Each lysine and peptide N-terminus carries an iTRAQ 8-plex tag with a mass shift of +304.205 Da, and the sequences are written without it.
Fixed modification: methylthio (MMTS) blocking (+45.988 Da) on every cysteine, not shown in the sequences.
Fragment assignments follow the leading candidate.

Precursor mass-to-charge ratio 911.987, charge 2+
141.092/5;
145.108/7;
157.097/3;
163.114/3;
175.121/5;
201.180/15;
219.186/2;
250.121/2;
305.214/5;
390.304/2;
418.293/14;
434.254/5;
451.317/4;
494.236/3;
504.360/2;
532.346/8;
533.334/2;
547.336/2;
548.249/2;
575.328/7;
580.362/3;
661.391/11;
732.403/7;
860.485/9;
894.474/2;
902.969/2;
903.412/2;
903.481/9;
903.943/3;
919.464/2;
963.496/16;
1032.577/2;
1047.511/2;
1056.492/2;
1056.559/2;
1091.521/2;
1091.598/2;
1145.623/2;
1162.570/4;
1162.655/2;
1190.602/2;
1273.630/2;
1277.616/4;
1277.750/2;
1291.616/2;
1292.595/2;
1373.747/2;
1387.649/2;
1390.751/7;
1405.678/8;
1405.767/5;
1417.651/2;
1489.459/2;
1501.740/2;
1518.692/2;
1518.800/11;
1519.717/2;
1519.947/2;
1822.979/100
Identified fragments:
- y1, 175.121
- y4, 494.236
- y9, 963.496
- y11, 1162.570
- y12, 1291.616
- y13, 1405.678
- b1, 418.293
- b2, 532.346
- b3, 661.391
- b5, 860.485
- b8, 1145.623
- y5-17, 548.249
- y12-18, 1273.630
- y13-18, 1387.649
- a1, 390.304
- precursor-18^2, 902.969
- precursor-17^2, 903.481
- precursor, 1822.979
- intact tag, 305.214
Candidate peptides:
#1 LNEAQPSTIATSMR (99%)
Formula: C69[13C]7H131N22[15N]O26S; Calculated monoisotopic mass: 1821.9562 Da; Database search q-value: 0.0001

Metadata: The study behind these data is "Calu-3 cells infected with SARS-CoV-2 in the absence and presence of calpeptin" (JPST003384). The sample analysed here came from Homo sapiens. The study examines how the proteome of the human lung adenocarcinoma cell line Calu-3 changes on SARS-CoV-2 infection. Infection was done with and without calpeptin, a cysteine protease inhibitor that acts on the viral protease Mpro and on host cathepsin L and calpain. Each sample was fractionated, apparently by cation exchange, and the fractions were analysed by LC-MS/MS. Sample conditions: strain: Calu-3; material: cells. Protease: trypsin. Data acquired on TripleTOF 5600.